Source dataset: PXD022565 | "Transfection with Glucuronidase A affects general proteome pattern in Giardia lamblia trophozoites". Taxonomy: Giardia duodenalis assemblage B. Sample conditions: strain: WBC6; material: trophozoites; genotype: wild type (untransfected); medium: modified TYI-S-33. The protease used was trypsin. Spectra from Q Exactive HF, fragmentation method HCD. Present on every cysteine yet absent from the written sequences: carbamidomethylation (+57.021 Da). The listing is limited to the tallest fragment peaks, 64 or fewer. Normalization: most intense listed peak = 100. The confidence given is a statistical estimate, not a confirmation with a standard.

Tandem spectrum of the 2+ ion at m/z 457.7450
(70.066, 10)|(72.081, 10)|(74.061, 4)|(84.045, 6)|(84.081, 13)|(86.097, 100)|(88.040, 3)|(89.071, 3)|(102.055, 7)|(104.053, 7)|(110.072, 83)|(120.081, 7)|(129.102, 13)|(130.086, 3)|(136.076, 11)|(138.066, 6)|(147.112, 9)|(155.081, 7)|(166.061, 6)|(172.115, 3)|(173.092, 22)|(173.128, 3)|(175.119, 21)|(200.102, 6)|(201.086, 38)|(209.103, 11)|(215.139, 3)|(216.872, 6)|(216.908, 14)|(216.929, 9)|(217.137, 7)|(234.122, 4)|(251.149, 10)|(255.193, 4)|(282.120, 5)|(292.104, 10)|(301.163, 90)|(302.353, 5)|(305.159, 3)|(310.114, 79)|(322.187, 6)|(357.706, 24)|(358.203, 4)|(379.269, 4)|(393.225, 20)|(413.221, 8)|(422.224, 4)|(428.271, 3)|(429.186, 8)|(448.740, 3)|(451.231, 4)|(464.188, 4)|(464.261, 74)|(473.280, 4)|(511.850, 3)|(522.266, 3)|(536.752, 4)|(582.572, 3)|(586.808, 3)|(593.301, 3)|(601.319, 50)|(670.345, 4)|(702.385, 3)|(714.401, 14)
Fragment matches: 86.097 = L/I immonium, 301.163 = y(5)++, 110.072 = H immonium, 464.261 = y(4)+, 601.319 = y(5)+, 201.086 = b(2)+, 357.706 = y(6)++, 173.092 = a(2)+, 175.119 = y(1)+, 393.225 = y(3)+, 714.401 = y(6)+, 209.103 = int(HA), 251.149 = int(IH), 413.221 = y(7)-H2O++, 120.081 = F immonium, 102.055 = E immonium, 322.187 = y(2)+, 84.045 = E-H2O immonium, 451.231 = b(4)+, 422.224 = y(7)++, 593.301 = b(6)+, 448.740 = p-H2O++, 305.159 = y(2)-NH3+, 522.266 = b(5)+
Top hit: AEIHAAFR (confidence 99%)
Calculated monoisotopic mass: 913.4770 Da
Precursor mass error: -1.7 ppm
Explained intensity: 66%
Protein match: Alpha-7.2 giardin (QR46_4330, A0A132NNN3)
Residues: 34-41
Observed mass: 913.475 Da
Order taken from the database: none